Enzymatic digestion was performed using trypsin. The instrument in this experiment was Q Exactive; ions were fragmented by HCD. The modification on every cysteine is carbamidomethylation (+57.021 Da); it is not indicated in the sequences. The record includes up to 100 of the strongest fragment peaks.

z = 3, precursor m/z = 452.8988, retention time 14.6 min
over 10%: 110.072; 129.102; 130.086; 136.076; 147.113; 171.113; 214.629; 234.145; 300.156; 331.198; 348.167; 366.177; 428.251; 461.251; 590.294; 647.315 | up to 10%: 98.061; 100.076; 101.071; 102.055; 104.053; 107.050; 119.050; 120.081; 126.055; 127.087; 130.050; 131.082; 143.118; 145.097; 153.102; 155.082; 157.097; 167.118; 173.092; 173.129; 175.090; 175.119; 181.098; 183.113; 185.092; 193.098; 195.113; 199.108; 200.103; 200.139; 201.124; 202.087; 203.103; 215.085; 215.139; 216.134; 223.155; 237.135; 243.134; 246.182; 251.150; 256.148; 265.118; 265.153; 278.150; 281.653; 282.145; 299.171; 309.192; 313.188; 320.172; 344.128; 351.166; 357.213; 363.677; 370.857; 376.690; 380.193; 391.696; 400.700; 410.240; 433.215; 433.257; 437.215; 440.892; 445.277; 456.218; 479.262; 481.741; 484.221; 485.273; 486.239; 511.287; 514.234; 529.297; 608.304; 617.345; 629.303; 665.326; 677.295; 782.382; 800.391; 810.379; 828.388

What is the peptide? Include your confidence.
1. EVHIEGYTPPSK [99%]

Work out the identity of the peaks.
Y immonium 136.076
y4 428.251
y3 331.198
b3-H2O 348.167
y4++ 214.629
H immonium 110.072
internal IEG 300.156
y1-H2O 129.102
y2 234.145
b3 366.177
y1 147.113
b6-H2O 647.315
y1-NH3 130.086
b4-H2O 461.251
b5-H2O 590.294
internal TP-CO 171.113
internal HI 251.150
a1 102.055
b6 665.326
y2-H2O 216.134
y5 529.297
internal PP 195.113
y3-H2O 313.188
a2 201.124
internal TP 199.108
y4-H2O 410.240
internal HI-CO 223.155
internal PS 185.092
b4 479.262
internal PPS 282.145
b8-H2O++ 456.218
internal TP-H2O 181.098
y3-H2O++ 157.097
internal VH 237.135
b7 828.388
internal HIEG 437.215
y5++ 265.153
b7-H2O 810.379
a7 800.391
b5 608.304
internal HIE 380.193
y5-H2O 511.287
y5-H2O++ 256.148
internal IE 243.134
internal IE-CO 215.139
internal YT 265.118
internal PP-CO 167.118

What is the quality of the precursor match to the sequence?
Against the calculated m/z of 452.8980, the error is +1.8 ppm.